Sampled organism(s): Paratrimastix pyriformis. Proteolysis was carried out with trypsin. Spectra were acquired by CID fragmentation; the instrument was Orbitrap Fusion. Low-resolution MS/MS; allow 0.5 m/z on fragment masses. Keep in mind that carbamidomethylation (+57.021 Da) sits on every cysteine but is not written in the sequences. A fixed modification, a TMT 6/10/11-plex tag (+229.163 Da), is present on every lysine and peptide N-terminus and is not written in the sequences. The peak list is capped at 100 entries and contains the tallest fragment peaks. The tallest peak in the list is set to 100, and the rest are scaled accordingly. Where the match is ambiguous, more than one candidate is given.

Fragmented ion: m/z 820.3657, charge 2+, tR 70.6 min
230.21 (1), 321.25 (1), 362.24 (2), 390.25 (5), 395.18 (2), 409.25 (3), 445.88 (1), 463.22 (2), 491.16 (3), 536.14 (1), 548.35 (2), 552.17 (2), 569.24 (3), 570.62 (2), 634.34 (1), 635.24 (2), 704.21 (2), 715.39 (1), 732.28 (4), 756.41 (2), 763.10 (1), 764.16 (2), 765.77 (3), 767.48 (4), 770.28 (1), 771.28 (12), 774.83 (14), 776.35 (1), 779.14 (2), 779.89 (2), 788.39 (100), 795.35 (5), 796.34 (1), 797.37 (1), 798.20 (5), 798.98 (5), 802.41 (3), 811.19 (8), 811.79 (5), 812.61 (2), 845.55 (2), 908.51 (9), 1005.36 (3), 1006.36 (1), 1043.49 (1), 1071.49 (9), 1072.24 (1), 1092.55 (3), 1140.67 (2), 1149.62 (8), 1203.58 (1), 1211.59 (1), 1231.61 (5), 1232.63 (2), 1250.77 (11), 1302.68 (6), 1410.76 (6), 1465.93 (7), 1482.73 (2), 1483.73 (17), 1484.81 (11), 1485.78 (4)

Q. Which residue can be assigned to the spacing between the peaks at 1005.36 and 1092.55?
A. Delta = 87.19; match: serine (S) (residue mass 87.03).

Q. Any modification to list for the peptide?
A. No, none.

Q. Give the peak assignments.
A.
409.25 y3 +AYR
569.24 y4 +C
732.28 y5 +Y
845.55 y6 +L
1005.36 y7 +C
1092.55 y8 +S
1149.62 y9 +G
1250.77 y10 +T
390.25 b1 +C
491.16 b2 +T
635.24 b4 +GS
795.35 b5 +C
908.51 b6 +L
1071.49 b7 +Y
1231.61 b8 +C
1302.68 b9 +A
1465.93 b10 +Y
552.17 y4-NH3
362.24 a1
767.48 a5
811.19 p-H2O^2+
796.34 b5 M+1
1006.36 y7 M+1

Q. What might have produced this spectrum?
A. CTGSCLYCAYR 0.99